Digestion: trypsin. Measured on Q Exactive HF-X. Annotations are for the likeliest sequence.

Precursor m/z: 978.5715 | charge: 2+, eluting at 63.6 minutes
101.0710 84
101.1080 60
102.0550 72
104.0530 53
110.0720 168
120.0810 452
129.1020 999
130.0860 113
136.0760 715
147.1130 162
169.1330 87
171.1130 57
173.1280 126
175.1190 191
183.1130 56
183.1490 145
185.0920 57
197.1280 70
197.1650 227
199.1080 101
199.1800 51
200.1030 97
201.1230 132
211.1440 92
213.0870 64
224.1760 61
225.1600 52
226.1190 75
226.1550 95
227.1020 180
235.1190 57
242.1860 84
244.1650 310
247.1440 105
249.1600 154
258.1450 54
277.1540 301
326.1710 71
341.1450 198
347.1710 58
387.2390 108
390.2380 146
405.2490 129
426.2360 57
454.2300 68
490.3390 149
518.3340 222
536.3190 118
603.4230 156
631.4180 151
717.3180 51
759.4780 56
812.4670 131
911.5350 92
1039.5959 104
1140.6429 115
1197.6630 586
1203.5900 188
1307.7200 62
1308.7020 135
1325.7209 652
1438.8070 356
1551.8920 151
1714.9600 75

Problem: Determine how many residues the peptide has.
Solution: Its length is 16 residues.

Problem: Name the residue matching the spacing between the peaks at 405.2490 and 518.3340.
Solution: Difference 113.0850, in line with leucine or isoleucine (L/I) (residue mass 113.0841).

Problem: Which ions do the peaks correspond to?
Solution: y1 175.12; y4 536.32; y6 812.47; y7 911.54; y8 1039.60; y9 1140.64; y10 1197.66; y11 1325.72; y12 1438.81; y13 1551.89; y14 1714.96; b2 242.19; b3 405.25; b4 518.33; b5 631.42; b6 759.48; y11-17 1308.70; b2-18 224.18; b2-17 225.16; b3-18 387.24; a1 101.11; a4 490.34; a5 603.42; internal LY-28 249.16; internal LY 277.15; internal LYL 390.24; Q immonium 101.07; F immonium 120.08; Y immonium 136.08

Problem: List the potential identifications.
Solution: KLYLIQGTQVYIFLTR (confidence 99%)